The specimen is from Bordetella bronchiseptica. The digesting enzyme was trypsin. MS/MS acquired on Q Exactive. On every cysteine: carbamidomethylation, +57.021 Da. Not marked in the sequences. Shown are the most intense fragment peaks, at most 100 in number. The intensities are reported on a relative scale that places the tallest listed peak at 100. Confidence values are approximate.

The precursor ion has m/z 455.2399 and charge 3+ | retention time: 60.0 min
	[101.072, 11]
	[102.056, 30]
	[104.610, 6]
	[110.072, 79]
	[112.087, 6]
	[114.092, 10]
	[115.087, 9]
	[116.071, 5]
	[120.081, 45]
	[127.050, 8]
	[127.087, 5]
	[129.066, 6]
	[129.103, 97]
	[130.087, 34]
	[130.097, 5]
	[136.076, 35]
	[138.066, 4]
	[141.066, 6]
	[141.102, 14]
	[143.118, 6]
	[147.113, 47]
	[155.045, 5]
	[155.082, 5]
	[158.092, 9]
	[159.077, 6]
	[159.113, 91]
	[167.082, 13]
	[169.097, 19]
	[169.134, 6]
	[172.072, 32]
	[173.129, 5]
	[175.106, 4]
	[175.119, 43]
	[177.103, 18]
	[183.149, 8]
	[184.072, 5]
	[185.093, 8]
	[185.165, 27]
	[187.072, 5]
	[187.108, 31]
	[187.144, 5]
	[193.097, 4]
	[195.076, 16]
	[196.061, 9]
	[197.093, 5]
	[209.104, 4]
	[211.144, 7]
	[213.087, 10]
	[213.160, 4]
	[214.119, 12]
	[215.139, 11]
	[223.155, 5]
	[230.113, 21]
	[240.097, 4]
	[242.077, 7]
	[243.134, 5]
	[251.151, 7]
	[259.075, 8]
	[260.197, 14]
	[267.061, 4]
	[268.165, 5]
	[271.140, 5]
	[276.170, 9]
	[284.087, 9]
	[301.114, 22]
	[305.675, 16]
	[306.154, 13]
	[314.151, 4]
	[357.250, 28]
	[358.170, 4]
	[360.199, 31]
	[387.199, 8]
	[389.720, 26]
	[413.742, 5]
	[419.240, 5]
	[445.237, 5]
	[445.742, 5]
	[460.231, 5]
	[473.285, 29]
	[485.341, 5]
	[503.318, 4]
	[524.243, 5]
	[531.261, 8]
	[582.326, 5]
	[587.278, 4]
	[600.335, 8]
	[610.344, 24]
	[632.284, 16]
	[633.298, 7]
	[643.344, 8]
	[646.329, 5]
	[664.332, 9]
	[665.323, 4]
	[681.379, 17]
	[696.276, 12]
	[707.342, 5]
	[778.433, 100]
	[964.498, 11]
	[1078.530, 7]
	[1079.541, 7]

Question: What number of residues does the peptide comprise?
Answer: 13 amino acid residues.

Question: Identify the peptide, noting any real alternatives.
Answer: {"VSVNGEPAHIGQR": "99%"}

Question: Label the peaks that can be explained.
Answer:
* 175.119 = y1+
* 360.199 = y3+
* 473.285 = y4+
* 610.344 = y5+
* 305.675 = y5++
* 681.379 = y6+
* 778.433 = y7+
* 389.720 = y7++
* 964.498 = y9+
* 1078.530 = y10+
* 187.108 = b2+
* 158.092 = y1-NH3+
* 445.237 = y8-H2O++
* 531.261 = y10-NH3++
* 169.097 = b2-H2O+
* 268.165 = b3-H2O+
* 665.323 = b7-H2O+
* 159.113 = a2+
* 271.140 = VNG internal
* 301.114 = NGE internal
* 306.154 = PAH internal
* 358.170 = SVNG internal
* 419.240 = PAHI internal
* 101.072 = imm Q
* 102.056 = imm E
* 110.072 = imm H
* 112.087 = imm R-NH3
* 1079.541 = y10+ isotope

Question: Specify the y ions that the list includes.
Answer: y1, y3, y4, y5, y6, y7, y9 and y10.